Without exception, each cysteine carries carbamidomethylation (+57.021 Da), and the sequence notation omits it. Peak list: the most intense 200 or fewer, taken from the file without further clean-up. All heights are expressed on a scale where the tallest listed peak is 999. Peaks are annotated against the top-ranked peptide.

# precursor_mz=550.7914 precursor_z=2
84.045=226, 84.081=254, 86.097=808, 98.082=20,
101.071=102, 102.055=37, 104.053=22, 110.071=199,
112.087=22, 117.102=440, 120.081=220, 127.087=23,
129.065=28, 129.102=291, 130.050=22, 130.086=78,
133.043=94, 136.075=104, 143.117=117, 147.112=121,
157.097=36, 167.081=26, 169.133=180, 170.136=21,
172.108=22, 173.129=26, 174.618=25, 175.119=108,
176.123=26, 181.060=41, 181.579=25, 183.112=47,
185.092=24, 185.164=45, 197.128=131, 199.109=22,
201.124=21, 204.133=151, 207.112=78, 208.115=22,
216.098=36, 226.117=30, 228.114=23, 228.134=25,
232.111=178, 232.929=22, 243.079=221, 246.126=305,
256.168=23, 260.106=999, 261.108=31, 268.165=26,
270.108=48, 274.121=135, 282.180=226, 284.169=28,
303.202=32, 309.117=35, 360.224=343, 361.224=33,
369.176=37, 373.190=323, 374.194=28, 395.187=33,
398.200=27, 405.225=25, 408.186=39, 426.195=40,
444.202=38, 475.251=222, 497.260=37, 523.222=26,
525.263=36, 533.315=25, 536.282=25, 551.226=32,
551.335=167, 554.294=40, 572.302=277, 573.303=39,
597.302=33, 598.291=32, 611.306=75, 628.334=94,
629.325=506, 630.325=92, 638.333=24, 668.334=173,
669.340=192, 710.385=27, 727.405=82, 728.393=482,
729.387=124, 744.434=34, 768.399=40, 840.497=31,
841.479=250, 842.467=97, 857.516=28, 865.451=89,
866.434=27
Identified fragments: y1 +K at 147.11 | y2 +G at 204.13 | y3 +V at 303.20 | y4 +G at 360.22 | y5 +N(+0.98) at 475.25 | y6 +P at 572.30 | y7 +G at 629.33 | y8 +V at 728.39 | y9 +I at 841.48 | b2 +VC at 260.11 | b3 +I at 373.19 | y1-H2O at 129.10 | y1-NH3 at 130.09 | a2 at 232.11 | VG internal at 157.10 | CI-CO internal at 246.13 | GPN(+0.98) internal at 270.11 | CI internal at 274.12 | VGPN(+0.98) internal at 369.18 | PN(+0.98)GVG internal at 426.20 | Imm-K-NH3 at 84.08 | Imm-L/I at 86.10 | Imm-C(cam) at 133.04 | b2 13C at 261.11 | y4 13C at 361.22 | b3 13C at 374.19 | y6 13C at 573.30 | y7 13C at 630.33 | y8 13C at 729.39
Best match: VCIVGPN(+0.98)GVGK
Estimated confidence: confident, 99%

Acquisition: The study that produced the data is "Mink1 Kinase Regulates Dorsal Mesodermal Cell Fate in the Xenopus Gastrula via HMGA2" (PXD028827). Taxonomy: Xenopus tropicalis. Conditions of this sample: material: whole embryo lysate, soluble fraction; genotype: wild type; treatment: uninjected control; time: stage 10. Run on LTQ Orbitrap Elite.